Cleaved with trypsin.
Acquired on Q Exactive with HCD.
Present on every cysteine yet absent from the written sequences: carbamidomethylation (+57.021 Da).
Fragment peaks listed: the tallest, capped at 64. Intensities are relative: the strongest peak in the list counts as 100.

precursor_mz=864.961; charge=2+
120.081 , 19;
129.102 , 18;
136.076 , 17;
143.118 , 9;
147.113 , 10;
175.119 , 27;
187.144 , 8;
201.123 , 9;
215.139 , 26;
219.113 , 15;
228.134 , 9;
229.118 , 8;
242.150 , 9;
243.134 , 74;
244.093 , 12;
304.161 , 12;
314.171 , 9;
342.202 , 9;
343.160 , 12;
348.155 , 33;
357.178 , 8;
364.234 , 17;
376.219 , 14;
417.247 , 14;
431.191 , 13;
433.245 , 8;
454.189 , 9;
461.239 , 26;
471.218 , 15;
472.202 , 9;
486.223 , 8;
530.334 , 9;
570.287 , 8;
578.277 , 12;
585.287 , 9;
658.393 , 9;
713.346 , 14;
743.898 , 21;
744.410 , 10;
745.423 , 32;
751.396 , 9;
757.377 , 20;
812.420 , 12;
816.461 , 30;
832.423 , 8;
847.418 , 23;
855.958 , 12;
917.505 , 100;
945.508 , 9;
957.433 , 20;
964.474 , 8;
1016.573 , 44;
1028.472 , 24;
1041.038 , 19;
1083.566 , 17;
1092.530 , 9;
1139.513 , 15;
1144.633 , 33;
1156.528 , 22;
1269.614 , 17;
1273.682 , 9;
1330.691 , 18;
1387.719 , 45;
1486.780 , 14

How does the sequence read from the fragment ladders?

Precursor (2+) at m/z 864.961: neutral mass 1727.907 Da.

The y ions, taken from the C-terminus, build up from water plus a proton (19.018):
y1 175.119: +156.101 = R
y2 304.161: +129.042 = E
y3 417.247: +113.086 = L/I
y4 530.334: +113.087 = L/I
y5 658.393: +128.059 = Q
y6 745.423: +87.030 = S
y7 816.461: +71.038 = A
y8 917.505: +101.044 = T
y9 1016.573: +99.068 = V
y10 1144.633: +128.060 = Q
y11 1273.682: +129.049 = E
y12 1330.691: +57.009 = G
y13 1387.719: +57.028 = G
y14 1486.780: +99.061 = V
Last y -> MH+ (whole peptide): 242.13 = maybe E + L/I, or K + N; order not shown

b series, reading in from the N-terminus, initial value a proton (1.007):
b2 243.134: +242.127 = maybe E + L/I, or K + N; order not shown
b3 342.202: +99.068 = V
b? 585.287: +243.085 = maybe D + Q, or E + N, or G + W; order not shown
b? 713.346: +128.059 = Q
b? 812.420: +99.074 = V

Together the steps give (242.127 Da)VGGEQVTASQLLER, with each open stretch written as its mass. Each L may be isoleucine.

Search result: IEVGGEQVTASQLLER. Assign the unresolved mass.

242.127 = IE (calculated 242.127)
The whole peptide comes to 1727.905 Da, against 1727.907 measured.

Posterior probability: 0.99
Peak labels:
mz,ion
175.119,y(1)
201.123,int VT
215.139,a(2)
228.134,int QV
229.118,int EV
242.150,int QL
243.134,b(2)
244.093,int GGE
304.161,y(2)
342.202,b(3)
343.160,int EVGG
357.178,int EQV
417.247,y(3)
530.334,y(4)
585.287,b(6)
658.393,y(5)
713.346,b(7)
743.898,y(14)²⁺
745.423,y(6)
812.420,b(8)
816.461,y(7)
855.958,prec-H2O²⁺
917.505,y(8)
1016.573,y(9)
1144.633,y(10)
1273.682,y(11)
1330.691,y(12)
1387.719,y(13)
1486.780,y(14)
Likely also present: FAELIQAADNVM(ox)TYK (2+), giving y(1) 147.113, b(2) 219.113, b(3) 348.155, b(4) 461.239, y(8) 957.433, y(9) 1028.472, y(10) 1156.528, y(11) 1269.614